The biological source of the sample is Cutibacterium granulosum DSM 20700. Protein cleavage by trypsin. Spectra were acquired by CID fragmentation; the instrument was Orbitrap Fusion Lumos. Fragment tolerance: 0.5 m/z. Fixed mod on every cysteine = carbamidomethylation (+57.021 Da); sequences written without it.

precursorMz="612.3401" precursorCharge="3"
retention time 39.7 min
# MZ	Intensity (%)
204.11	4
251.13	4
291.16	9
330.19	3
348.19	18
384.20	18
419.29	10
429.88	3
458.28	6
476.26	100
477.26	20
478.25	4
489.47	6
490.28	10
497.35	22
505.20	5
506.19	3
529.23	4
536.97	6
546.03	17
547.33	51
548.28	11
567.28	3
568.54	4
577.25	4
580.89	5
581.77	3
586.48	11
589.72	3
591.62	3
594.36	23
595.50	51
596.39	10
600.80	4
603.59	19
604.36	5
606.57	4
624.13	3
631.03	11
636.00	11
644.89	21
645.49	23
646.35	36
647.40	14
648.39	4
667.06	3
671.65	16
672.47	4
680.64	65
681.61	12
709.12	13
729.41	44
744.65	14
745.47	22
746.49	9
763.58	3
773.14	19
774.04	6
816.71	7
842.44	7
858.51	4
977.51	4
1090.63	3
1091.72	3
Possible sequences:
1. EAVLHSGSPVLVVAGAGSGK: 0.90
Modified residues: none
Explained intensity: 66%
Cleavages seen: 9 of 19
Observed mass: 1833.998 Da
Stretches of unproven order: E1-V10, G19-K20
Labelled peaks:
y2: 204.11
y3: 291.16
y4: 348.19
y5: 419.29
y6: 476.26
y7: 547.33
y8: 646.35
y9: 745.47
y10: 858.51
y10++: 429.88
b10: 977.51
b10++: 489.47
b11: 1090.63
b12++: 595.50
b13++: 644.89
b14++: 680.64
b15++: 709.12
b16++: 744.65
b17++: 773.14
y4-H2O: 330.19
y6-H2O: 458.28
y7-H2O: 529.23
b12-H2O++: 586.48
b13-H2O++: 636.00
b14-H2O++: 671.65
b11++ or y18+++: 546.03
y6 13C: 477.26
y7 13C: 548.28
y8 13C: 647.40
y9 13C: 746.49